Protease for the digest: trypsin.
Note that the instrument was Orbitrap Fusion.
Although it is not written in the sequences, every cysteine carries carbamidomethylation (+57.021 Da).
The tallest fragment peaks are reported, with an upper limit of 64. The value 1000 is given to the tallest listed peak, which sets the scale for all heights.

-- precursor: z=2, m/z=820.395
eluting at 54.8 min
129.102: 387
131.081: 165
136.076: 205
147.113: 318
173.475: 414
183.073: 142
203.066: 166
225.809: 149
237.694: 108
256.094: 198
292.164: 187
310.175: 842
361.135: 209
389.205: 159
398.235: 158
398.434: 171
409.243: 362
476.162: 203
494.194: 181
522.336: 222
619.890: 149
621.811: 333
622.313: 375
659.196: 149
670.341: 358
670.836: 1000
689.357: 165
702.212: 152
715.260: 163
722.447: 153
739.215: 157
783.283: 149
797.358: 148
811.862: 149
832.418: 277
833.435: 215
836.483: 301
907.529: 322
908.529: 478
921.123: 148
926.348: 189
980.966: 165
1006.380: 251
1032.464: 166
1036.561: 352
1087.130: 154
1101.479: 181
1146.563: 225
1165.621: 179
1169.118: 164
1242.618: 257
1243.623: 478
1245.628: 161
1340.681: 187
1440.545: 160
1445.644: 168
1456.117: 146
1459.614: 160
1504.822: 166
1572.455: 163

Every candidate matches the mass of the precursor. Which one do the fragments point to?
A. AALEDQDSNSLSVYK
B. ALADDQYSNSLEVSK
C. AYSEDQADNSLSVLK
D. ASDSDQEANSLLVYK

ASDSDQEANSLLVYK, labeled D. The counts of b and y ions that match are 3 for A, 1 for B, 1 for C and 10 for D.

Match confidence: 0.99
Annotated peaks:
y2	310.175
y1-H2O	129.102
y3	409.243
y9	1036.561
y8	907.529
y1	147.113
y7	836.483
y4	522.336
b4	361.135
immonium Y	136.076
b5	476.162
b3-H2O	256.094
y2-H2O	292.164
a2	131.081
b7-H2O	715.260
y6	722.447